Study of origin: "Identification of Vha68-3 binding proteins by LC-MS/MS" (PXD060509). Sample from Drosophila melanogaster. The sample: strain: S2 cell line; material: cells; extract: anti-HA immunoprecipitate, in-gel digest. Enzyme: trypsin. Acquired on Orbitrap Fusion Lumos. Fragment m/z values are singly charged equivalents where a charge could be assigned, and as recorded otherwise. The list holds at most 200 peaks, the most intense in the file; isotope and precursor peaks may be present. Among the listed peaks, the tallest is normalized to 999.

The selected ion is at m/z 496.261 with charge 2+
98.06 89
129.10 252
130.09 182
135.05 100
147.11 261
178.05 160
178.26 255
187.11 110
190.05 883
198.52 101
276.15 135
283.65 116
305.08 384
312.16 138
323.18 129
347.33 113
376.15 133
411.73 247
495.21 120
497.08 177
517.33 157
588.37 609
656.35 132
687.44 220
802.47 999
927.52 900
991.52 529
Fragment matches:
m/z 129.10: y1-H2O
m/z 130.09: y1-NH3
m/z 147.11: y1
m/z 190.05: b1
m/z 276.15: y2
m/z 305.08: b2
m/z 376.15: a3
m/z 517.33: y4
m/z 588.37: y5
m/z 687.44: y6
m/z 802.47: y7
Proposed peptide: [Acetyl]-M[Oxidation]DVAKLEK
How sure: 99%
PTMs: acetylation on the N-terminus and oxidation on M1; Calculated mass: 990.5056 Da; Bond coverage: 6 of 7; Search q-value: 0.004; Observed mass: 990.507 Da; Residues whose order the peaks leave open: K5-L6